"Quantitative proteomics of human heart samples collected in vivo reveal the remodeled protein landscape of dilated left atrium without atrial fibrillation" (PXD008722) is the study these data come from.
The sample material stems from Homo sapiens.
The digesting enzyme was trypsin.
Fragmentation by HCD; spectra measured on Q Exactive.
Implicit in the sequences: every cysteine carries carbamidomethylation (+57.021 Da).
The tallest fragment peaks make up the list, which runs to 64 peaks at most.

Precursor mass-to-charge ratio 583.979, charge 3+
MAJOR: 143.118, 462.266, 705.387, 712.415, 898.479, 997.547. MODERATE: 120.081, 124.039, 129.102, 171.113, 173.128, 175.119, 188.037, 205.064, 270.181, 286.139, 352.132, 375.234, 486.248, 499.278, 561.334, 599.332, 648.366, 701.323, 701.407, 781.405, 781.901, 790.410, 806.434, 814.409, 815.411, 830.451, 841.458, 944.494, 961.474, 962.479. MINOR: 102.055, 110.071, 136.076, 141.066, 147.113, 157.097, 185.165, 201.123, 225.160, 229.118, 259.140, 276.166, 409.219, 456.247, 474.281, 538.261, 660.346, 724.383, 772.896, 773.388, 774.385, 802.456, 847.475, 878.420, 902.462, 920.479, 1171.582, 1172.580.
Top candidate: GIFRINENTGSVSVTR
P(correct): 0.99
Modifications: none | Calculated monoisotopic mass: 1748.9169 Da | Intensity explained: 45% | Bonds covered: 12 of 15 | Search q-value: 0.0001 | Organism: Homo sapiens
What each peak is: a2 (143.118); y4 (462.266); y7 (705.387); b2 (171.113); y6 (648.366); y5 (561.334); y1 (175.119); b8 (944.494); b7 (830.451); y14 2+ (790.410); y14-NH3 2+ (781.901); imm. F (120.081); y8 (806.434); b6 (701.407); int VT-CO (173.128); y3 (375.234); y14-H2O 2+ (781.405); b4 (474.281); imm. E (102.055); y2-NH3 (259.140); y2 (276.166); a7 (802.456); b11-H2O isotope (1172.580); y9 (920.479); int VT (201.123); b11-H2O (1171.582); y9-H2O (902.462)